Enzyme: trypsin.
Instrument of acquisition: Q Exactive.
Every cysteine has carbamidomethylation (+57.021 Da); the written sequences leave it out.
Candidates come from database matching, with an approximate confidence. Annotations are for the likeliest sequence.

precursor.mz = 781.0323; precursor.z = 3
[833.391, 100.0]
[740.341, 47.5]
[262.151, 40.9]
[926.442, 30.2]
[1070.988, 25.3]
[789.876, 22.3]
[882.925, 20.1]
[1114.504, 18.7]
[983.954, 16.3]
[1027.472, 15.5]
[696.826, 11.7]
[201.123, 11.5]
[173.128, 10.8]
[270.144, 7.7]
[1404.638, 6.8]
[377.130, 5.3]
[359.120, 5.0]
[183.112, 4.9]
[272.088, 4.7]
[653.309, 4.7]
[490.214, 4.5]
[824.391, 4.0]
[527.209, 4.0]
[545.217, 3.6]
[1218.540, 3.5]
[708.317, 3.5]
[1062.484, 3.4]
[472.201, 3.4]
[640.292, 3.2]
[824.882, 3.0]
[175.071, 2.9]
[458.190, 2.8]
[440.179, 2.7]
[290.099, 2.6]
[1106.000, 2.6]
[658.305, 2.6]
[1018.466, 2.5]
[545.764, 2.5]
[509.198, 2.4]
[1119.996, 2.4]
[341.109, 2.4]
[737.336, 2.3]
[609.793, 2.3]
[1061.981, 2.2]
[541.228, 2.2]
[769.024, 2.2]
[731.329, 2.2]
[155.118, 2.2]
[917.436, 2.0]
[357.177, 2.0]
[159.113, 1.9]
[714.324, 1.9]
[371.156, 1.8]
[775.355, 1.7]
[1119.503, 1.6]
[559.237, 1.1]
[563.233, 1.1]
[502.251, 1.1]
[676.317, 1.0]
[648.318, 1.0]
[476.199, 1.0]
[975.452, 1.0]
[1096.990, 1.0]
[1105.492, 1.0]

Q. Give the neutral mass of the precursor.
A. Computed: 2340.075 Da. Method: (m/z − 1.00728) × 3.

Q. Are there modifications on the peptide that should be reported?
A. No, none to report.

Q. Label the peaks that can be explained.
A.
mz,ion
262.151,y2 +SR
502.251,y10(2+)
545.764,y11(2+) +S
609.793,y12(2+) +Q
653.309,y13(2+) +S
696.826,y14(2+) +S
740.341,y15(2+) +S
789.876,y16(2+) +V
833.391,y17(2+) +S
882.925,y18(2+) +V
926.442,y19(2+) +S
983.954,y20(2+) +D
1027.472,y21(2+) +S
1070.988,y22(2+) +S
714.324,y22(3+)
1114.504,y23(2+) +S
201.123,b2 +LS
490.214,b5 +SSD
676.317,b7 +SV
824.391,y17-18(2+)
1061.981,y22-18(2+)
1106.000,y23-17(2+)
183.112,b2-18
270.144,b3-18
357.177,b4-18
472.201,b5-18
559.237,b6-18
658.305,b7-18
1018.466,b11-18
1105.492,b12-18
173.128,a2
648.318,a7
775.355,precursor-17(3+)
175.071,SS internal
272.088,SSD-18 internal
290.099,SSD internal
377.130,SSSD internal
1062.484,y22-18(2+) M+1

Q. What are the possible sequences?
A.
1) LSSSDSVSVSSSQSGRPTTGGDSR (prob. 99%)